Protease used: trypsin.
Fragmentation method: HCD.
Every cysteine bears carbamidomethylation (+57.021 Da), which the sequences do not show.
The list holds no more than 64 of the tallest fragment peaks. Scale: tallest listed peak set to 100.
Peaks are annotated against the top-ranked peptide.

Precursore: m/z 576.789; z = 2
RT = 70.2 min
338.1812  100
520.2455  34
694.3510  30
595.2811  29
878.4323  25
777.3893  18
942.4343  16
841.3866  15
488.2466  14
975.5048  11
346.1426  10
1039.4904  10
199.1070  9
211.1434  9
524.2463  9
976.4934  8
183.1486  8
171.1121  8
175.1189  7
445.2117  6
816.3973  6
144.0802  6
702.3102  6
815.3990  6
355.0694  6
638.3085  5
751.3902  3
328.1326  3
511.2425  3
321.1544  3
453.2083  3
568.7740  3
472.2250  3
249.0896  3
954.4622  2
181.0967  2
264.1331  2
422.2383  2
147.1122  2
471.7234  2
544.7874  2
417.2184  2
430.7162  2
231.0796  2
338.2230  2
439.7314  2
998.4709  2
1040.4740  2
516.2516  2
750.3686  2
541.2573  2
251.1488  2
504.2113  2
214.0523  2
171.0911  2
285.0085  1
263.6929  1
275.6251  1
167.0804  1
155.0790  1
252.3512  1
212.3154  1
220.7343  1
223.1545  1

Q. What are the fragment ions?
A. internal-VA (171.11); y1 (175.12); internal-PT-H2O (181.10); a2 (183.15); internal-PT (199.11); b2 (211.14); internal-TM(+15.99)-H2O (231.08); internal-TM(+15.99) (249.09); y2-NH3 (321.15); internal-PTM(+15.99)-H2O (328.13); y2 (338.18); internal-PTM(+15.99) (346.14); internal-PTM(+15.99)V (445.21); y3 (453.21); y8++ (471.72); y9-CH4SO++ (488.25); y9-H2O++ (511.24); internal-PTM(+15.99)VA (516.25); y9++ (520.25); y4 (524.25); precursor-CH4SO++ (544.79); y5 (595.28); y6 (694.35); y7-CH4SO (777.39); b8 (815.40); b8 13C (816.40); y7 (841.39); y8-CH4SO (878.43); y8 (942.43); y9 (1039.49)

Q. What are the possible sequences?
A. IPTM(+15.99)VAADYR
Match confidence: 99%

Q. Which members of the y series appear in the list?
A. y1, y2, y3, y4, y5, y6, y7, y8 and y9.